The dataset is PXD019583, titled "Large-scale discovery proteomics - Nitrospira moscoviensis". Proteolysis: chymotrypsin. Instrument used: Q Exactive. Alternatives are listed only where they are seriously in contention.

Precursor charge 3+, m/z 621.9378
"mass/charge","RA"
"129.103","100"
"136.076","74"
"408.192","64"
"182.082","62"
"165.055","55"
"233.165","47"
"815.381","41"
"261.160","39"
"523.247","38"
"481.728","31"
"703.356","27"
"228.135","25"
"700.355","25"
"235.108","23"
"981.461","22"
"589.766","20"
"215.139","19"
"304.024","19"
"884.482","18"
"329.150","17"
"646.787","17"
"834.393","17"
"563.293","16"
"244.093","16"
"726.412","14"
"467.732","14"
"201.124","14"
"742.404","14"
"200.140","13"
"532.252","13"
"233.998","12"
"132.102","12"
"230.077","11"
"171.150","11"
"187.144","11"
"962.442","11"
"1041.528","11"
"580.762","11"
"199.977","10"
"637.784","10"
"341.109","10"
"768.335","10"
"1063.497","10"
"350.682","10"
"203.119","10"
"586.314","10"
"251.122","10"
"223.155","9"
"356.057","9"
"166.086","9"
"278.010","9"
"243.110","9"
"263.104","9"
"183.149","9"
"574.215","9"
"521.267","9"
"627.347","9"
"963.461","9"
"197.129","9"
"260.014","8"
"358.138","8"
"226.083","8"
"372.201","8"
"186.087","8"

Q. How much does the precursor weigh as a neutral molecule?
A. 1862.792 Da [(m/z − 1.00728) × 3].

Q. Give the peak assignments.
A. 136.08 [immonium Y]; 182.08 [y1]; 203.12 [b3^2]; 329.15 [y2]; 350.68 [b6^2]; 358.14 [internal DNQ]; 408.19 [b7^2]; 481.73 [b8^2]; 523.25 [b9-18^2]; 532.25 [b9^2]; 563.29 [b5]; 580.76 [b10-18^2]; 589.77 [b10^2]; 637.78 [b11-18^2]; 646.79 [b11^2]; 700.36 [b6]; 768.34 [b13^2]; 815.38 [b7]; 962.44 [b8]; 1063.50 [b9]

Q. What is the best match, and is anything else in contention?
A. RFTTGHDFTDNQDFY
Estimated confidence: 99%